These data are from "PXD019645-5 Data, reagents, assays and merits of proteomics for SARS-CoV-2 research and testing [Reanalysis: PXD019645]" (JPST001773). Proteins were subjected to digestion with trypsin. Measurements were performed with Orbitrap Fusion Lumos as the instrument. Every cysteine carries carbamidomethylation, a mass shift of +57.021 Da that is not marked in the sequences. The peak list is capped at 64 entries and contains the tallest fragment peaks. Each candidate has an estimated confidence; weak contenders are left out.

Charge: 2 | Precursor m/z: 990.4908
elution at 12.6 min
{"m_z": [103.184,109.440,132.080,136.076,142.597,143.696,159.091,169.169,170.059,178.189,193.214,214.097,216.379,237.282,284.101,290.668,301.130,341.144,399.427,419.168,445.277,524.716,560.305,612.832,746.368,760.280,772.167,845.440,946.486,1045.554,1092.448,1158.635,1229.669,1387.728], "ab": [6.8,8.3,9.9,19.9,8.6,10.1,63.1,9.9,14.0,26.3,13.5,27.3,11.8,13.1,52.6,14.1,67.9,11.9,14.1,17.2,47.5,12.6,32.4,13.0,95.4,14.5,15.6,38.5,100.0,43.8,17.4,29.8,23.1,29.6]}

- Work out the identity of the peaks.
  * 136.08 = immonium Y
* 159.09 = immonium W
* 284.10 = b2-NH3
* 301.13 = b2
* 445.28 = y4
* 560.31 = y5
* 746.37 = y7
* 845.44 = y8
* 946.49 = y9
* 1045.55 = y10
* 1158.64 = y11
* 1229.67 = y12

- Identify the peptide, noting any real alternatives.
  {"WNYEGTALVTVGEDGQIK": "99%"}

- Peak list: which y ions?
  y4, y5, y7, y8, y9, y10, y11 and y12.

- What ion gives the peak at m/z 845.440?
  m/z 845.440 is y8: the last 8 residues (VGEDGQIK), charge 1+.

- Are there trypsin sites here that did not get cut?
  No missed cleavages.

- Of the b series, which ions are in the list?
  b2.